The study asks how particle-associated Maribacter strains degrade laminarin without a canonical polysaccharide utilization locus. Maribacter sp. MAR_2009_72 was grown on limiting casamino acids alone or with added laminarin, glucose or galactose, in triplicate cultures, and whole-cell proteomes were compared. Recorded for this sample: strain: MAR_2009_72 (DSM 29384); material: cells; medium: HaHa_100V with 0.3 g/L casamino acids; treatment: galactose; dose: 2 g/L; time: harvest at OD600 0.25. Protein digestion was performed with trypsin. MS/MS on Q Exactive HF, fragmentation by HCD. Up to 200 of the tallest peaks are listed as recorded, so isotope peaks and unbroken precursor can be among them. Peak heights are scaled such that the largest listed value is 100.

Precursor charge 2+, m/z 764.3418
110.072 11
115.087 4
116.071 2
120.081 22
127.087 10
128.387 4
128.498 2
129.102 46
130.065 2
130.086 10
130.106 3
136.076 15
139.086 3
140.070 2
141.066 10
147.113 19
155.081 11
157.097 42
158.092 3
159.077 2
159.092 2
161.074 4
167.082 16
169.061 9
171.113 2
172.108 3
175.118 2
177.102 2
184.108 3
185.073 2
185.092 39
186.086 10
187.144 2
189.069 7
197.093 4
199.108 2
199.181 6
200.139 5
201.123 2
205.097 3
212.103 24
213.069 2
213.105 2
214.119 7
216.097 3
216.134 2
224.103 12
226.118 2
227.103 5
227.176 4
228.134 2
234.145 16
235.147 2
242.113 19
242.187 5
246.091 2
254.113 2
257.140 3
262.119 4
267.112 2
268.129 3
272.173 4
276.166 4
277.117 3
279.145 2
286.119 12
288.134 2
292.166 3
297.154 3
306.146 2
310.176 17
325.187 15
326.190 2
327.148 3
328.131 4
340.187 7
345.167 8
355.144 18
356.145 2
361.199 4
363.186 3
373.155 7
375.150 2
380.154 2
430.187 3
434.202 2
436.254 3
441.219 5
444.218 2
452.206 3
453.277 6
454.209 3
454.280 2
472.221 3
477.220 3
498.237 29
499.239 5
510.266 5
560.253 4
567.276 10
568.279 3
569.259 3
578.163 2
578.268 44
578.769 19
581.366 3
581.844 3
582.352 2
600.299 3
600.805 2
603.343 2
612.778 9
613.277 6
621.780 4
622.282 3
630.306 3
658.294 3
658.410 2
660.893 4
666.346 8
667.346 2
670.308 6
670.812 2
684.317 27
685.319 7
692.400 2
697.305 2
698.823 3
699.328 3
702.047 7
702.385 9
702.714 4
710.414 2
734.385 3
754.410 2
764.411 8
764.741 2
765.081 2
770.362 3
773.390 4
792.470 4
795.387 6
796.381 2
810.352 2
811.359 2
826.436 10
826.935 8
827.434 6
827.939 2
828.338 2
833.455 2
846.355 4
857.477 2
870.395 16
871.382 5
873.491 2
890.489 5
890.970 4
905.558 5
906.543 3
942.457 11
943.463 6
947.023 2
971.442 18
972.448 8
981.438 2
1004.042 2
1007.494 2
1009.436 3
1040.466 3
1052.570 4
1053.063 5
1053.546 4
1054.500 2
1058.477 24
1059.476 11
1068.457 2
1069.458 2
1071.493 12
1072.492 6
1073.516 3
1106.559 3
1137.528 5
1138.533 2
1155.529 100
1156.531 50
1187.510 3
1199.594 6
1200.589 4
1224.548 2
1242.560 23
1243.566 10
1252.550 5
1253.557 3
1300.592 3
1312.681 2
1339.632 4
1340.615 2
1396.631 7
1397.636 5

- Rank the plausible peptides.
  MGPSPSTWWGMYK
Confidence: firm, 99%
Lower-ranked matches: none close

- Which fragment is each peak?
  y1 (147.113), y2 (310.176), y3 (441.219), y4 (498.237), y5 (684.317), y6 (870.395), y7 (971.442), y8 (1058.477), y9 (1155.529), y9(2+) (578.268), y10 (1242.560), y10(2+) (621.780), y11(2+) (670.308), y12 (1396.631), y12(2+) (698.823), b2 (189.069), b3 (286.119), b4 (373.155), b7 (658.294), y1-18 (129.102), y1-17 (130.086), y2-18 (292.166), y7-18(2+) (477.220), y8-18 (1040.466), y9-18 (1137.528), y9-18(2+) (569.259), y10-18 (1224.548), y10-18(2+) (612.778), b4-18 (355.144), a2 (161.074), internal-GP-28 (127.087), internal-GP (155.081), internal-PS-28 (157.097), internal-PS-18 (167.082), internal-PS (185.092), internal-GPS-18 (224.103), internal-GPS (242.113), internal-TW (288.134), internal-WGM (375.150), internal-WWG (430.187), internal-PSTW (472.221), immonium Y (136.076), immonium W (159.092), y1-18 iso1 (130.106), b4-18 iso1 (356.145), y4 iso1 (499.239), y9(2+) iso1 (578.769), y10-18(2+) iso1 (613.277), y10(2+) iso1 (622.282), y11(2+) iso1 (670.812), y5 iso1 (685.319), y12(2+) iso1 (699.328), y7 iso1 (972.448), y8 iso1 (1059.476), y9-18 iso1 (1138.533), y9 iso1 (1156.531), y10 iso1 (1243.566), y12 iso1 (1397.636)

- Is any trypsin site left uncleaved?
  No missed cleavages.

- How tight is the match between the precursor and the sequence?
  Calc. m/z 764.3416, error +0.3 ppm.